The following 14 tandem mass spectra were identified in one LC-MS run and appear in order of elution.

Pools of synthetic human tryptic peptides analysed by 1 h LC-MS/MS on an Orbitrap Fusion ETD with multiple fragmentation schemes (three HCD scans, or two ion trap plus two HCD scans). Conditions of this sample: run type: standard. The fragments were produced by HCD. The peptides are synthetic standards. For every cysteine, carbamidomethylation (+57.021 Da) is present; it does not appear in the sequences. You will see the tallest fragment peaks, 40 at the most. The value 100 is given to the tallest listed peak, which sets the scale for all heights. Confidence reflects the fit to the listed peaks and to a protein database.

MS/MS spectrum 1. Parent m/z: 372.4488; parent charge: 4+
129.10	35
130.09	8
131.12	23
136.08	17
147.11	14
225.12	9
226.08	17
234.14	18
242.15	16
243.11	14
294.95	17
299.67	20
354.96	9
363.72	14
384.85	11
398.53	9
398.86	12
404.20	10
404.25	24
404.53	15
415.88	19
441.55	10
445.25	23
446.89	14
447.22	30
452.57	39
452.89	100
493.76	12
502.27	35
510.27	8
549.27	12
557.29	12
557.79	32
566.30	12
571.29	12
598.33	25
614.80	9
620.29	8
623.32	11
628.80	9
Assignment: LQNQNYKGHGLSK [99%]
Modified residues: none | Monoisotopic mass: 1485.7688 Da | Intensity explained: 50%
Ion assignments:
ion	m/z
y1-H2O	129.10
y1-NH3	130.09
imm. Y	136.08
y1	147.11
b2-NH3	225.12
y2	234.14
b2	242.15
int. QN	243.11
y6(2+)	299.67
y7(2+)	363.72
y4	404.25
y11(3+)	415.88
y8(2+)	445.25
y9-NH3(2+)	493.76
y9(2+)	502.27
y10-H2O(2+)	557.29
y10-NH3(2+)	557.79
y10(2+)	566.30
y6	598.33
y11(2+)	623.32

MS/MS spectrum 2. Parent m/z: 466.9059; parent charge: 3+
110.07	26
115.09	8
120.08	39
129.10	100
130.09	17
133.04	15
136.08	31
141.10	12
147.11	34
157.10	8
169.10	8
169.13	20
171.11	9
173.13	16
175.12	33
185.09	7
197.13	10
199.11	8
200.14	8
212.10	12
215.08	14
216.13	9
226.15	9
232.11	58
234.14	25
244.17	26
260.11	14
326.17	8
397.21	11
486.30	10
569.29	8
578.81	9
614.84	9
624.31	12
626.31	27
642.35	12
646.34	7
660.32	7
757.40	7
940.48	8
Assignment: CVAKNSLGTAYSK [99%]
Modified residues: only the fixed ones | Monoisotopic mass: 1397.6973 Da | Intensity explained: 52%
Ion assignments:
ion	m/z
y1-H2O	129.10
y1-NH3	130.09
a1	133.04
imm. Y	136.08
y1	147.11
y3(2+)	199.11
y2-H2O	216.13
a2	232.11
y2	234.14
b2	260.11
y3	397.21
y5	569.29
y6	626.31
b6	660.32
y9	940.48

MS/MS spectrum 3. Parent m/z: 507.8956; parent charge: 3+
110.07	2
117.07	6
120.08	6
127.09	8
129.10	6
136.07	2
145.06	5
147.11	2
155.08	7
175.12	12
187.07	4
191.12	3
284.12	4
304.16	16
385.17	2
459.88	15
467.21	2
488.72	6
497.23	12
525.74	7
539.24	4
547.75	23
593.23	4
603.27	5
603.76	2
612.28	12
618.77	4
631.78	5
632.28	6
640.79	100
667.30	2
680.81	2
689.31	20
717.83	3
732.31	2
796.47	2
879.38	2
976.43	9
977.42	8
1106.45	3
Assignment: SGPGETPFRCEER [99%]
Modified residues: only the fixed ones | Monoisotopic mass: 1520.6678 Da | Intensity explained: 87%
Ion assignments:
ion	m/z
a2	117.07
imm. F	120.08
int. GP-CO	127.09
b2	145.06
int. GP	155.08
y1	175.12
int. GE	187.07
int. PGE	284.12
y2	304.16
int. PGET	385.17
y11(3+)	459.88
y7-NH3(2+)	488.72
y7(2+)	497.23
y8-NH3(2+)	539.24
y8(2+)	547.75
y4	593.23
y9-H2O(2+)	603.27
y9-NH3(2+)	603.76
y9(2+)	612.28
y10-H2O(2+)	631.78
y10-NH3(2+)	632.28
y10(2+)	640.79
y11-NH3(2+)	680.81
y11(2+)	689.31
y12(2+)	717.83
y5-NH3	732.31
y6-NH3	879.38
y7-NH3	976.43

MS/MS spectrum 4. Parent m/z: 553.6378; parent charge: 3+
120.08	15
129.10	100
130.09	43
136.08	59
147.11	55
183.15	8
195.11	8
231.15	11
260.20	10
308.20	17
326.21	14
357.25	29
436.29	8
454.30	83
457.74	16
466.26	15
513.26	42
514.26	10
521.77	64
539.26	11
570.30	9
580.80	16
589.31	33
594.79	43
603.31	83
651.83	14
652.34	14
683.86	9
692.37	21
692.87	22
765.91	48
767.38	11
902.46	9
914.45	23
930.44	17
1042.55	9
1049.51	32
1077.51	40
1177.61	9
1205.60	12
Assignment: KFQRPQEQYPPLK [99%]
Modified residues: none | Monoisotopic mass: 1657.8940 Da | Intensity explained: 74%
Ion assignments:
ion	m/z
imm. F	120.08
y1-H2O	129.10
y1-NH3	130.09
imm. Y	136.08
y1	147.11
int. PP	195.11
y2	260.20
int. PPL	308.20
y3	357.25
y4-H2O	436.29
y4	454.30
b8-NH3(2+)	513.26
b8(2+)	521.77
b9-NH3(2+)	594.79
b9(2+)	603.31
b10(2+)	651.83
b10(2+) M+1	652.34
y11-NH3(2+)	683.86
y11(2+)	692.37
y11(2+) M+1	692.87
y12(2+)	765.91
a9	1177.61
b9	1205.60

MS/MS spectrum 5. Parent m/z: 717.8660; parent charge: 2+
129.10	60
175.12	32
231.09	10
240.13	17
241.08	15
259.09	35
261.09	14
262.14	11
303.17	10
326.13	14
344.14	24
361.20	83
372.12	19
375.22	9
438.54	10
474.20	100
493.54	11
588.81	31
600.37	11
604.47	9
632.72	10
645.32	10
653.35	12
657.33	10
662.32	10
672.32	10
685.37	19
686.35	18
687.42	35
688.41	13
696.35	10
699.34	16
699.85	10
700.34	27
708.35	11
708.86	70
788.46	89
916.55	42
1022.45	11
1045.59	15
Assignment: EEMEKTSALLGAR [99%]
Modified residues: none | Monoisotopic mass: 1433.7184 Da | Intensity explained: 45%
Ion assignments:
ion	m/z
y1	175.12
a2	231.09
b2-H2O	241.08
b2	259.09
int. EM	261.09
y3	303.17
b3-H2O	372.12
y11(2+)	588.81
y6	600.37
y12(2+)	653.35
y7	687.42
precursor-H2O(2+)	708.86
y8	788.46
y9	916.55
y10	1045.59

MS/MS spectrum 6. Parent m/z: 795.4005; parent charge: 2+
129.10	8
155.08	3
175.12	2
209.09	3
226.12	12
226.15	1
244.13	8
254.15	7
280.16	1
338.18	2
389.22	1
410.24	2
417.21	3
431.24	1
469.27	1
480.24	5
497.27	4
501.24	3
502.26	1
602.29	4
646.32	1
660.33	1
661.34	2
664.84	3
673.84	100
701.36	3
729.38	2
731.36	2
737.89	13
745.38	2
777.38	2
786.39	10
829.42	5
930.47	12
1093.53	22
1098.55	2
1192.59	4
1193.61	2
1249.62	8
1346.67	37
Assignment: DKPGVYTQVTYYR [99%]
Modified residues: none | Monoisotopic mass: 1588.7886 Da | Intensity explained: 91%
Ion assignments:
ion	m/z
int. PG	155.08
y1	175.12
b2-H2O	226.12
int. KP	226.15
b2	244.13
int. PGV	254.15
y2	338.18
int. PGVY	417.21
b5-NH3	480.24
b5	497.27
y3	501.24
y4	602.29
int. PGVYTQ	646.32
b6	660.33
y11-H2O(2+)	664.84
y11(2+)	673.84
y5	701.36
y12-NH3(2+)	729.38
y12(2+)	737.89
precursor-H2O(2+)	786.39
y6	829.42
y7	930.47
y8	1093.53
y9	1192.59
y10	1249.62
y11	1346.67

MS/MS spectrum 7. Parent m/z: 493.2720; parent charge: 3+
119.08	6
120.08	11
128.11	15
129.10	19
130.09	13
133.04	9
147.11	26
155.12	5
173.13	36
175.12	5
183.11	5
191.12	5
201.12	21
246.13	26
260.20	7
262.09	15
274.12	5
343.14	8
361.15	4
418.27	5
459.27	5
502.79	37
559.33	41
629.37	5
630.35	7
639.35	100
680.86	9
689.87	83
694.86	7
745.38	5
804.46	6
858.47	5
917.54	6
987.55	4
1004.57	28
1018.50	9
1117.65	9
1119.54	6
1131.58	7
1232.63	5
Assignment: VTCISLTREASIK [99%]
Modified residues: only the fixed ones | Monoisotopic mass: 1476.7970 Da | Intensity explained: 86%
Ion assignments:
ion	m/z
y1-H2O	129.10
y1-NH3	130.09
imm. C(cam)	133.04
y1	147.11
a2	173.13
b2-H2O	183.11
b2	201.12
int. CI-CO	246.13
y2	260.20
int. TC	262.09
int. CI	274.12
b3-H2O	343.14
b3	361.15
y4	418.27
y8(2+)	459.27
y9(2+)	502.79
y10(2+)	559.33
y11-H2O(2+)	630.35
y11(2+)	639.35
y12-H2O(2+)	680.86
y12(2+)	689.87
y7	804.46
y8	917.54
y9-NH3	987.55
y9	1004.57
y10	1117.65
b10	1131.58

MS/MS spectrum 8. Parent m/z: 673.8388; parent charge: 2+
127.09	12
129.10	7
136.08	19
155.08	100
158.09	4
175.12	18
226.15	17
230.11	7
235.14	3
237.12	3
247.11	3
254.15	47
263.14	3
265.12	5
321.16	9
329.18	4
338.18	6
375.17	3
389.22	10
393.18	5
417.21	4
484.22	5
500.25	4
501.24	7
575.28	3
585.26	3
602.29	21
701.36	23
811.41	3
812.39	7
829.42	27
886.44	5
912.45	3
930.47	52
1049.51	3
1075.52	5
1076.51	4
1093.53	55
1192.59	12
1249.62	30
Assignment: PGVYTQVTYYR [99%]
Modified residues: none | Monoisotopic mass: 1345.6667 Da | Intensity explained: 97%
Ion assignments:
ion	m/z
a2	127.09
imm. Y	136.08
b2	155.08
y1-NH3	158.09
y1	175.12
a3	226.15
int. TQ	230.11
int. VY-CO	235.14
int. YT-CO	237.12
int. YT-H2O	247.11
b3	254.15
int. VY	263.14
int. YT	265.12
y2-NH3	321.16
int. TQV	329.18
y2	338.18
int. YTQ-H2O	375.17
a4	389.22
int. YTQ	393.18
b4	417.21
y3-NH3	484.22
b5-H2O	500.25
y3	501.24
y4-NH3	585.26
y4	602.29
y5	701.36
y6-H2O	811.41
y6-NH3	812.39
y6	829.42
y7-H2O	912.45
y7	930.47
y8-H2O	1075.52
y8-NH3	1076.51
y8	1093.53
y9	1192.59
y10	1249.62

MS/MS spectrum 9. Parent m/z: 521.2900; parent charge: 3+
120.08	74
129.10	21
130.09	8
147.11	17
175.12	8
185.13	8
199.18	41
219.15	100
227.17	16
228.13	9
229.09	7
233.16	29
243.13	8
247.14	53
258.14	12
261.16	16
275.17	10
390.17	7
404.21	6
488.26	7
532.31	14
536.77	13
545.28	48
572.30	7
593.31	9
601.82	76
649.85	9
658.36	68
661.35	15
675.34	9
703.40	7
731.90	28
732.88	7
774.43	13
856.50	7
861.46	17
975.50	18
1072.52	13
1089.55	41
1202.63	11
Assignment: VFIINNSLEKEQK [99%]
Modified residues: none | Monoisotopic mass: 1560.8512 Da | Intensity explained: 93%
Ion assignments:
ion	m/z
imm. F	120.08
y1-H2O	129.10
y1-NH3	130.09
y1	147.11
int. II-CO	199.18
a2	219.15
int. II	227.17
int. IN	228.13
int. NN	229.09
int. FI-CO	233.16
int. LE	243.13
b2	247.14
y2-NH3	258.14
int. FI	261.16
y2	275.17
y3	404.21
y8(2+)	488.26
y4	532.31
y9-NH3(2+)	536.77
y9(2+)	545.28
y10-NH3(2+)	593.31
y10(2+)	601.82
y11-NH3(2+)	649.85
y11(2+)	658.36
y5	661.35
y12(2+)	731.90
y6	774.43
y7	861.46
y8	975.50
y9-NH3	1072.52
y9	1089.55
y10	1202.63

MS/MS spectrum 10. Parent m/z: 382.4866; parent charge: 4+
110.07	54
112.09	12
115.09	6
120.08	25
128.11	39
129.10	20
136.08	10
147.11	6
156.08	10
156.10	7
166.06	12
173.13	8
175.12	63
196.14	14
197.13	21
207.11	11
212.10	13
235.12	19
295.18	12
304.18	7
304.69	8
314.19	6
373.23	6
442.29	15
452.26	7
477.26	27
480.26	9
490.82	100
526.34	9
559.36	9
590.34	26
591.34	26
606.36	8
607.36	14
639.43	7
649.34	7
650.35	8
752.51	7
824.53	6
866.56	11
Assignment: QLAPHPNIIRVLR [90%]
Modified residues: none | Monoisotopic mass: 1525.9205 Da | Intensity explained: 49%
Ion assignments:
ion	m/z
imm. H	110.07
imm. R-NH3	112.09
y1	175.12
int. PN	212.10
int. PH	235.12
b3-H2O	295.18
y9(3+)	373.23
y7(2+)	442.29
y8(2+)	490.82
y4-NH3	526.34
y9(2+)	559.36
y5-NH3	639.43
y6-NH3	752.51
y7-NH3	866.56

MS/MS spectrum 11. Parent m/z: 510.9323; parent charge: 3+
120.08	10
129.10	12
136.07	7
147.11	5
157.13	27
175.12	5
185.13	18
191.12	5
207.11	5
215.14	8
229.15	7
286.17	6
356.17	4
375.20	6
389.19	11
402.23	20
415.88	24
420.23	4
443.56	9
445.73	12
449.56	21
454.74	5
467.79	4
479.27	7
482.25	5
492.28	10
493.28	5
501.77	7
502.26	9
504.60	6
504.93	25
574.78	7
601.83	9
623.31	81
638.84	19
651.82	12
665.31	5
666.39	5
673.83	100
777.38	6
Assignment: AITPECVVGWSRR [90%]
Modified residues: only the fixed ones | Monoisotopic mass: 1529.7773 Da | Intensity explained: 58%
Ion assignments:
ion	m/z
a2	157.13
y1	175.12
b2	185.13
int. IT	215.14
b3	286.17
y10(3+)	415.88
y11(3+)	449.56
precursor-H2O(3+)	504.93
y9(2+)	574.78
y10(2+)	623.31
y11(2+)	673.83

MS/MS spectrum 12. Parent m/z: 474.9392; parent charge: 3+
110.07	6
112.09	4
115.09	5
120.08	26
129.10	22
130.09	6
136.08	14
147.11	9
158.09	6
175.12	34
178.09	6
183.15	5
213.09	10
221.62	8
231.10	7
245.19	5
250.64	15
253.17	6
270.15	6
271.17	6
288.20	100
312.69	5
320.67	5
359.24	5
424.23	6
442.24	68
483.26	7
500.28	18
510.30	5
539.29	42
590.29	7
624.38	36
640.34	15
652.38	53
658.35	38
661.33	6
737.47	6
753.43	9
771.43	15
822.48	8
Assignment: LRGDPLLGTPDIR [99%]
Modified residues: none | Monoisotopic mass: 1421.7991 Da | Intensity explained: 78%
Ion assignments:
ion	m/z
imm. R-NH3	112.09
y1-NH3	158.09
y1	175.12
int. DP	213.09
b4(2+)	221.62
y4(2+)	250.64
b2-NH3	253.17
b5(2+)	270.15
y2-NH3	271.17
y2	288.20
y6-H2O(2+)	320.67
b4-H2O	424.23
b4	442.24
y4-NH3	483.26
y4	500.28
b5	539.29
a6	624.38
y6-H2O	640.34
b6	652.38
y6	658.35
y7-H2O	753.43
y7	771.43
b8	822.48

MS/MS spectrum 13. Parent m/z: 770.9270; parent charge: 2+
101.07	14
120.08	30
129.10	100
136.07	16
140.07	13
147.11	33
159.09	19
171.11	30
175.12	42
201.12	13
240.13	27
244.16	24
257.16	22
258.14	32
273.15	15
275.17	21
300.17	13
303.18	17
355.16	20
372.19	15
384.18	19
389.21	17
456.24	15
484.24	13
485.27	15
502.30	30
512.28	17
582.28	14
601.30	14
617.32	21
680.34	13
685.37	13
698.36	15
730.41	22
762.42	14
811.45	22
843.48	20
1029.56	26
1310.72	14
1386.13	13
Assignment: PTGQKWLLDLNQK [99%]
Modified residues: none | Monoisotopic mass: 1539.8409 Da | Intensity explained: 66%
Ion assignments:
ion	m/z
imm. Q	101.07
y1-H2O	129.10
y1	147.11
imm. W	159.09
a2	171.11
y2-H2O	257.16
y2-NH3	258.14
y2	275.17
int. WL	300.17
y3-NH3	372.19
b4	384.18
y3	389.21
int. LDLN	456.24
y4-NH3	485.27
y4	502.30
b5	512.28
y5	617.32
b6-H2O	680.34
b6	698.36
y6	730.41
precursor-NH3(2+)	762.42
b7	811.45
y7	843.48
y8	1029.56

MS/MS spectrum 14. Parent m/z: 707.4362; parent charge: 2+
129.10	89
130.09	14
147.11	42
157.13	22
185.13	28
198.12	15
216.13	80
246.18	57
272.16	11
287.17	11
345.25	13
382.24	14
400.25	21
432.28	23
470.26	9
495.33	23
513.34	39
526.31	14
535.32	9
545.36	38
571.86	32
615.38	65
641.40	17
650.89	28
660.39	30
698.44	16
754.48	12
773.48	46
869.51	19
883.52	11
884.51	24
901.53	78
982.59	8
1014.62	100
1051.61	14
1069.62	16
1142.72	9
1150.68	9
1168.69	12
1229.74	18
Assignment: LASKLQLDLSVVK [99%]
Modified residues: none | Monoisotopic mass: 1412.8603 Da | Intensity explained: 100%
Ion assignments:
ion	m/z
y1-H2O	129.10
y1-NH3	130.09
y1	147.11
a2	157.13
b2	185.13
int. SK-H2O	198.12
int. SK	216.13
y2	246.18
b3	272.16
int. ASK	287.17
y3	345.25
b4-H2O	382.24
b4	400.25
y4	432.28
int. LQLD	470.26
b5-H2O	495.33
b5	513.34
b10-H2O(2+)	526.31
b10(2+)	535.32
y5	545.36
y10(2+)	571.86
y11(2+)	615.38
b6	641.40
y12(2+)	650.89
y6	660.39
precursor-H2O(2+)	698.44
b7	754.48
y7	773.48
b8	869.51
y8-H2O	883.52
y8-NH3	884.51
y8	901.53
b9	982.59
y9	1014.62
b10-H2O	1051.61
b10	1069.62
y10	1142.72
b11-H2O	1150.68
b11	1168.69
y11	1229.74